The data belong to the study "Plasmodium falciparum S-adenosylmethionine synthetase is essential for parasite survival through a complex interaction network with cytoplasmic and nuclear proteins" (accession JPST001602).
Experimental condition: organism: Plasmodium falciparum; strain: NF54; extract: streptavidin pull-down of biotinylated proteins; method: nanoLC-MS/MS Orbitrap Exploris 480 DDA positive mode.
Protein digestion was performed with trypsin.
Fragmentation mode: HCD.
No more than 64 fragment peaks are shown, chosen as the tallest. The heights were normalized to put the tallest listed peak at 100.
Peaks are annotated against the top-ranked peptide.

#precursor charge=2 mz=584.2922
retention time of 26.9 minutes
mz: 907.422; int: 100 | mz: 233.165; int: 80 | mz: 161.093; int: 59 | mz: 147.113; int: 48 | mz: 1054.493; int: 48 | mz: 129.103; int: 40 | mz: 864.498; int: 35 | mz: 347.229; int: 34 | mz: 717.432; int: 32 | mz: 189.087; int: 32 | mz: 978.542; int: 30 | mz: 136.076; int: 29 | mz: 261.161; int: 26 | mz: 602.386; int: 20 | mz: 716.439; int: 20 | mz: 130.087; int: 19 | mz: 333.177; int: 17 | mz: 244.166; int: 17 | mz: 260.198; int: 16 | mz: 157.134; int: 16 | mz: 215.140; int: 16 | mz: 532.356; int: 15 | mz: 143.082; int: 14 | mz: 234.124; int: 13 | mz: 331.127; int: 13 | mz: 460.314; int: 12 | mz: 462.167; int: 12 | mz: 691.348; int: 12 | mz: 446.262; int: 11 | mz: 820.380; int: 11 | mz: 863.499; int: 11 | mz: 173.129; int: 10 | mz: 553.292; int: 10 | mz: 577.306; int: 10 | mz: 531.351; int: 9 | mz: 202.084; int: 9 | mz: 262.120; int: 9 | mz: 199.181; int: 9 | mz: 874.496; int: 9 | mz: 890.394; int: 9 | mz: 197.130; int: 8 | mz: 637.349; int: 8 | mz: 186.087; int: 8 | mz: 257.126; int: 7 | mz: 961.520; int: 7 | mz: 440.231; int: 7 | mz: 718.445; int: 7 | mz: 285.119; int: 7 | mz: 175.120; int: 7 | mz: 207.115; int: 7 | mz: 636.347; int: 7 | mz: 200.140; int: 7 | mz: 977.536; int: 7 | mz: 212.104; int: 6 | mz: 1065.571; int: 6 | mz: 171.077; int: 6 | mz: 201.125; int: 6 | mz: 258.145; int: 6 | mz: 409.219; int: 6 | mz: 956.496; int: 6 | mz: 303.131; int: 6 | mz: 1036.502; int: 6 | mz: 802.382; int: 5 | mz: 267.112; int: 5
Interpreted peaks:
147.113 → y1 +K
333.177 → y3 +GE
446.262 → y4 +L
577.306 → y5 +M
691.348 → y6 +N
820.380 → y7 +E
907.422 → y8 +S
1054.493 → y9 +F
261.161 → b2 +IF
129.103 → y1-H2O
130.087 → y1-NH3
258.145 → y2-H2O
802.382 → y7-H2O
890.394 → y8-NH3
233.165 → a2
331.127 → internal SEN
462.167 → internal SENM
ID: IFSENMLGEK
Confidence: firm, 99%
Formula: C51H82N12O17S
Error: +4.9 ppm
Bonds covered: 8 of 9
Precursor neutral mass: 1166.570 Da
Stretches of unproven order: G8-E9